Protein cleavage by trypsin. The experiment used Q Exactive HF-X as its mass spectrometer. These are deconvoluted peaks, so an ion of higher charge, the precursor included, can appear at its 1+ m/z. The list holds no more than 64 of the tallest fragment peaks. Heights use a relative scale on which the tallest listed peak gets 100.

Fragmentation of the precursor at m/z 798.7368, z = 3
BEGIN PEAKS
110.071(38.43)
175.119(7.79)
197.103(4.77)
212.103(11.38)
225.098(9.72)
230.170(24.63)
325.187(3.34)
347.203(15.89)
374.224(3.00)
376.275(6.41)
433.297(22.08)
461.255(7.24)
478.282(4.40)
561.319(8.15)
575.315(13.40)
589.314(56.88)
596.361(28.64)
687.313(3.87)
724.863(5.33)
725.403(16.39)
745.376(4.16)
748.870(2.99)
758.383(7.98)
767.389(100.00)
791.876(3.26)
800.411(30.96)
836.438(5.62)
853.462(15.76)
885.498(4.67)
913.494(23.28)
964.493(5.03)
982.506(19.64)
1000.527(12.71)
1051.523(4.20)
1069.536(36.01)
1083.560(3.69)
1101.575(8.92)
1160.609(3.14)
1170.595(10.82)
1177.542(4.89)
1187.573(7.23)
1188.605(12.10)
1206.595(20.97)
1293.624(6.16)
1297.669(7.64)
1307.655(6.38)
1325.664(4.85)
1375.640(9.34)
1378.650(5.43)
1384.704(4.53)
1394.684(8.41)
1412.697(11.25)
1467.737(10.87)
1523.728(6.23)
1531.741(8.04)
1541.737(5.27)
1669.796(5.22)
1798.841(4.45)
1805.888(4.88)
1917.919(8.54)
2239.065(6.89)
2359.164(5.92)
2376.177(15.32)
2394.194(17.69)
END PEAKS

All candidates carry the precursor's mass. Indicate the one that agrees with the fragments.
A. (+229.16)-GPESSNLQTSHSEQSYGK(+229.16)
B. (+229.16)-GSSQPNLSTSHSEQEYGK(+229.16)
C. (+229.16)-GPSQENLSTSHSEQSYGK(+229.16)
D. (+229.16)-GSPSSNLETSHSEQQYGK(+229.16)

Answer: B
Matched b and y ion counts: 4 for A, 24 for B, 4 for C and 5 for D.

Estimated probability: 99%
Fragment assignments: [(110.07, "imm. H"), (197.10, "internal-SH-CO"), (212.10, "internal-PN"), (225.10, "internal-SH"), (230.17, "cleaved tag"), (325.19, "internal-PNL"), (374.22, "b2"), (376.28, "y1"), (433.30, "y2"), (461.26, "b3"), (561.32, "a4"), (589.31, "b4"), (596.36, "y3"), (725.40, "y4"), (800.41, "b6"), (836.44, "y5-NH3"), (853.46, "y5"), (885.50, "a7"), (913.49, "b7"), (964.49, "y6-H2O"), (982.51, "y6"), (1000.53, "b8"), (1051.52, "y7-H2O"), (1069.54, "y7"), (1083.56, "b9-H2O"), (1101.58, "b9"), (1160.61, "a10"), (1170.60, "b10-H2O"), (1188.61, "b10"), (1206.60, "y8"), (1293.62, "y9"), (1297.67, "a11"), (1307.66, "b11-H2O"), (1325.66, "b11"), (1384.70, "a12"), (1394.68, "y10"), (1412.70, "b12"), (1523.73, "b13-H2O"), (1541.74, "b13"), (1669.80, "b14"), (1798.84, "b15"), (1805.89, "y14"), (2394.19, "parent")]